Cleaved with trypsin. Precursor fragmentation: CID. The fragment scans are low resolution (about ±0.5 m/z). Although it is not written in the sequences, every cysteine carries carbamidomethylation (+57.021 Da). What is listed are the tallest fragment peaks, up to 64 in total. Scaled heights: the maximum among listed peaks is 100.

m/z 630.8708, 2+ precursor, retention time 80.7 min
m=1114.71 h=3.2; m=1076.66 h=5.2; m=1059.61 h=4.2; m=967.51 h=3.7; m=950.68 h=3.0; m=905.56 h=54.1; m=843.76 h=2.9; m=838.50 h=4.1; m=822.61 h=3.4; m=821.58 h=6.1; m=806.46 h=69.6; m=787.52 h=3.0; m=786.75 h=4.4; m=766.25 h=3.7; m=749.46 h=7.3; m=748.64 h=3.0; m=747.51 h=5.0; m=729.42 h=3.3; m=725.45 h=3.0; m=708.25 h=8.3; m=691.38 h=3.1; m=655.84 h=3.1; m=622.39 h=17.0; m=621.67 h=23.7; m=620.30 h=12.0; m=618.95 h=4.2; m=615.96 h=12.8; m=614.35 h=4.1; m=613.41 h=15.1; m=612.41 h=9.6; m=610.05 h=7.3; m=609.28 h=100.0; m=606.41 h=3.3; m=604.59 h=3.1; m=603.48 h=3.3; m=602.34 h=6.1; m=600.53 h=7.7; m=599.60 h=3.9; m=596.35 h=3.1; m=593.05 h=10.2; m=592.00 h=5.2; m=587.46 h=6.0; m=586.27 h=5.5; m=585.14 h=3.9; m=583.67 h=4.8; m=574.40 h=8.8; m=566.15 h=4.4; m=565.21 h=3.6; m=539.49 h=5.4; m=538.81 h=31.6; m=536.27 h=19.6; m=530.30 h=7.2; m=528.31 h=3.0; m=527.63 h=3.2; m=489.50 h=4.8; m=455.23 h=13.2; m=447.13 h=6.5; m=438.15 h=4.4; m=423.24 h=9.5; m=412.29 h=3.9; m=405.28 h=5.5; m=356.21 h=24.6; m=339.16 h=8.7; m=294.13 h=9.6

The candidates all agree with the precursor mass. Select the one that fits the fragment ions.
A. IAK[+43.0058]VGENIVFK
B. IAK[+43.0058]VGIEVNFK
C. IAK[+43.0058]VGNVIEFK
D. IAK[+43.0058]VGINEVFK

C, sequence IAK[+43.0058]VGNVIEFK.

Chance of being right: 0.90
Ion assignments:
294.13 → y2+
339.16 → b3-NH3+
356.21 → b3+
405.28 → y3-H2O+
423.24 → y3+
455.23 → b4+
536.27 → y4+
538.81 → y9++
574.40 → y10++
609.28 → b6-NH3+
621.67 → prec-H2O++
725.45 → b7+
749.46 → y6+
806.46 → y7+
821.58 → b8-NH3+
822.61 → b8-NH3+ 13C
838.50 → b8+
905.56 → y8+
967.51 → b9+
1059.61 → y9-NH3+
1076.66 → y9+
1114.71 → b10+